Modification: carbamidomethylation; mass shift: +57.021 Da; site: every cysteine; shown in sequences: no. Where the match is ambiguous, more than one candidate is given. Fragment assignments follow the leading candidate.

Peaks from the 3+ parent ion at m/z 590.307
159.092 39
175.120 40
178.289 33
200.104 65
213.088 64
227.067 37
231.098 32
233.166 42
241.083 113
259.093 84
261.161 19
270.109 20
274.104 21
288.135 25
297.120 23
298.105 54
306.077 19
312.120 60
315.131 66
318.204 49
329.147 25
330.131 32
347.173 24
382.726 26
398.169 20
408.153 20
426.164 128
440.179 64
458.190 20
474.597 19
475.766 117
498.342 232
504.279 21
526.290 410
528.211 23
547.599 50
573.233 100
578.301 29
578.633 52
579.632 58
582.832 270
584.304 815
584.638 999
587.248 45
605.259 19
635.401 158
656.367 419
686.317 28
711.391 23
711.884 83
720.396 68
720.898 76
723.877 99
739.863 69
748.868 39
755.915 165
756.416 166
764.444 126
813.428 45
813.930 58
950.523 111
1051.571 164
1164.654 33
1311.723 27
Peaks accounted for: 175.120 [y1]; 498.342 [y4]; 635.401 [y5]; 318.204 [y5(2+)]; 764.444 [y6]; 382.726 [y6(2+)]; 950.523 [y7]; 475.766 [y7(2+)]; 1051.571 [y8]; 526.290 [y8(2+)]; 1164.654 [y9]; 582.832 [y9(2+)]; 1311.723 [y10]; 656.367 [y10(2+)]; 720.396 [y11(2+)]; 755.915 [y12(2+)]; 504.279 [y12(3+)]; 813.428 [y13(2+)]; 259.093 [b2]; 330.131 [b3]; 458.190 [b4]; 605.259 [b5]; 711.391 [y11-H2O(2+)]; 711.884 [y11-NH3(2+)]; 241.083 [b2-H2O]; 312.120 [b3-H2O]; 440.179 [b4-H2O]; 587.248 [b5-H2O]; 231.098 [a2]; 584.304 [prec-H2O(3+)]; 200.104 [int. AQ]; 233.166 [int. FI-CO]; 261.161 [int. FI]; 288.135 [int. TW]; 315.131 [int. DAQ]; 347.173 [int. AQF]; 159.092 [immonium W]; 584.638 [prec-H2O(3+)+i]; 720.898 [y11(2+)+i]; 756.416 [y12(2+)+i]; 813.930 [y13(2+)+i]
Proposed peptides:
1. E(me)DAQFITWEHPLIR (confidence 85%)
Formula: C82H121N21O23; Matched intensity: 84%; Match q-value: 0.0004; Taxon: Escherichia coli; Measured neutral mass: 1767.899 Da; Order taken from the database: P11-I13

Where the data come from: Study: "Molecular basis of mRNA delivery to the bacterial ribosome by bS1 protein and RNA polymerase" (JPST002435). Source organism: Escherichia coli. The sample: fraction: peptide SEC fraction 10. Protein cleavage by trypsin. Precursors were fragmented using HCD; instrument: Orbitrap Fusion Lumos.